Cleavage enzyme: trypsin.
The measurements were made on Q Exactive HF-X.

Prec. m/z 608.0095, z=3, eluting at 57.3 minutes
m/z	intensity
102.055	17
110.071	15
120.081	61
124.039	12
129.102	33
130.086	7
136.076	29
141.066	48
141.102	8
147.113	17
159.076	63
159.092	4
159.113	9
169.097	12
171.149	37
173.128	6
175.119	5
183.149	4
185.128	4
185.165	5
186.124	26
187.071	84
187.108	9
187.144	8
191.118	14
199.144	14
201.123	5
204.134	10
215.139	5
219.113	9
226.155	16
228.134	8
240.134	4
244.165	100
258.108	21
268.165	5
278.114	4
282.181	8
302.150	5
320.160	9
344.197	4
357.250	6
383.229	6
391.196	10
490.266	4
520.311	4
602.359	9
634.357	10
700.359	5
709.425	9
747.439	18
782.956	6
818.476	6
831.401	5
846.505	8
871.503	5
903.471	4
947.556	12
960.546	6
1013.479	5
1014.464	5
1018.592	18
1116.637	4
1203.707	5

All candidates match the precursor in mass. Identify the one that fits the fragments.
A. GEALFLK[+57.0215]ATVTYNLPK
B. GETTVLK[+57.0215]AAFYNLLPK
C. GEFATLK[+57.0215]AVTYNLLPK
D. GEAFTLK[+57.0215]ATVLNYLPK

Choice D (GEAFTLK[+57.0215]ATVLNYLPK).

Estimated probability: 90%
Identified fragments:
102.055	imm. E
120.081	imm. F
129.102	y1-H2O
130.086	y1-NH3
136.076	imm. Y
147.113	y1
159.076	a2
173.128	internal-TV-CO
187.071	b2
187.144	internal-TL-CO
191.118	internal-AF-CO
201.123	internal-TV
215.139	internal-TL
219.113	internal-AF
226.155	y2-H2O
228.134	internal-LN
244.165	y2
258.108	b3
278.114	internal-NY
302.150	internal-AFT-H2O
320.160	internal-AFT
357.250	y3
391.196	internal-LNY
490.266	internal-VLNY
520.311	y4
602.359	y10 2+
634.357	y5
709.425	y12 2+
747.439	y6
782.956	y13 2+
818.476	y14 2+
846.505	y7
947.556	y8
1018.592	y9
1203.707	y10